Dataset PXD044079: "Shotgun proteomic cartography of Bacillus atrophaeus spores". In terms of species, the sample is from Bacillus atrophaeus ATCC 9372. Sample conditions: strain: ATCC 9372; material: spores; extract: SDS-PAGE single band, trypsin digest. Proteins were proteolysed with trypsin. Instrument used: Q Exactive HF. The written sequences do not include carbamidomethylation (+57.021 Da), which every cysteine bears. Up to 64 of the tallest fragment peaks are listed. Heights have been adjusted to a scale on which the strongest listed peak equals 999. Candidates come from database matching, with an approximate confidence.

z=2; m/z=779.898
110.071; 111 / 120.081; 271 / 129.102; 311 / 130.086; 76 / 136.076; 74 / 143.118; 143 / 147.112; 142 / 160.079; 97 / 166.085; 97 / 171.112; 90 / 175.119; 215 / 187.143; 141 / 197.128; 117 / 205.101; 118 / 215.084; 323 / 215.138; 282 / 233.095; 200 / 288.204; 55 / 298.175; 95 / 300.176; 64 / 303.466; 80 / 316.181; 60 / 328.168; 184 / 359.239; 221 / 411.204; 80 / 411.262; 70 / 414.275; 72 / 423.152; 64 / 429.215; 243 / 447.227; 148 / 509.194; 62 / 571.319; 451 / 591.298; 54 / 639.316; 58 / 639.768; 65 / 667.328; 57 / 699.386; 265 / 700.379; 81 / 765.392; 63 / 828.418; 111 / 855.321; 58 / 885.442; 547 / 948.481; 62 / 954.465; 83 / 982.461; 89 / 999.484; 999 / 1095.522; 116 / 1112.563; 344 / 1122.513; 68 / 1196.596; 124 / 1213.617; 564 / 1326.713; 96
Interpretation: MTITLNGEQPDAIR
Assignment confidence: high, 99%
Molecular formula: C65H111N19O23S; Theoretical neutral mass: 1557.7821 Da; Share of listed intensity explained: 63%; Bonds covered: 10 of 13; Order taken from the database: M1-T2, E8-Q9, P10-D11
Fragment matches:
175.119  y1
288.204  y2
359.239  y3
571.319  y5
828.418  y7
885.442  y8
999.484  y9
1112.563  y10
1213.617  y11
233.095  b2
447.227  b4
982.461  y9-NH3
1196.596  y11-NH3
215.084  b2-H2O
328.168  b3-H2O
429.215  b4-H2O
205.101  a2
187.143  internal-TI-CO
197.128  internal-TI-H2O
215.138  internal-TI